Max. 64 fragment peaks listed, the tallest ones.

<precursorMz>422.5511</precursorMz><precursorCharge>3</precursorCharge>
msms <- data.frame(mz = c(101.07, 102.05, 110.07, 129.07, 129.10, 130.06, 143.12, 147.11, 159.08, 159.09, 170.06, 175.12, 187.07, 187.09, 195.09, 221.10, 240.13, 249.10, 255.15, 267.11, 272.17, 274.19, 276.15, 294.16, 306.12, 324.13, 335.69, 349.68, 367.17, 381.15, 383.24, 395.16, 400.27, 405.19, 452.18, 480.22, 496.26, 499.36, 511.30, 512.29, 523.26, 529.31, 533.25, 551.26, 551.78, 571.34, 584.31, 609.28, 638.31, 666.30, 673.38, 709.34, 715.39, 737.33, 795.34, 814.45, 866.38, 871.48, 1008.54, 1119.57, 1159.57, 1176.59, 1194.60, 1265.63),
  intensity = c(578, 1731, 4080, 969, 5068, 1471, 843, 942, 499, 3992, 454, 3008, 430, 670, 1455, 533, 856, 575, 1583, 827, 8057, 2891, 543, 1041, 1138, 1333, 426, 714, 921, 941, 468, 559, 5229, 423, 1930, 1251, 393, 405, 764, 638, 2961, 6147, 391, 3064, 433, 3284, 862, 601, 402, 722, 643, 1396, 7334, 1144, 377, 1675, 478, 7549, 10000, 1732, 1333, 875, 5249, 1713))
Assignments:
y8: 1008.54
y2: 272.17
y7: 871.48
y5: 715.39
y4: 529.31
y10: 1194.60
y3: 400.27
H immonium: 110.07
W immonium: 159.09
b6: 551.26
y1: 175.12
a6: 523.26
y9-H2O: 1119.57
E immonium: 102.05
precursor: 1265.63
y6: 814.45
y2-NH3: 255.15
internal HG: 195.09
a7: 709.34
internal GEH: 324.13
b7: 737.33
internal GEH-H2O: 306.12
internal HGV: 294.16
b2: 129.07
internal GEHG: 381.15
y10-H2O: 1176.59
internal EH: 267.11
y4-H2O: 511.30
y5-NH3 2+: 349.68
y4-NH3: 512.29
a2: 101.07
internal EH-H2O: 249.10
internal GE-CO: 159.08
b8: 866.38
y3-NH3: 383.24
internal GE: 187.07
b6-H2O: 533.25
Leading candidate: AGEHGVWEKPR
Posterior probability: 0.99
Mods: none | Matched intensity: 76% | Bond coverage: 10 of 10 | Measured neutral mass: 1264.631 Da

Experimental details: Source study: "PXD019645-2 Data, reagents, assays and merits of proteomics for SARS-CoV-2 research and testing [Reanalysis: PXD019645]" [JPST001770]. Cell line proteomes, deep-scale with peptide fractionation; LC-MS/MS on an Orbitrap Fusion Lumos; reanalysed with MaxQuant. Proteins were cut into peptides with trypsin. The peptides were measured on Orbitrap Fusion Lumos.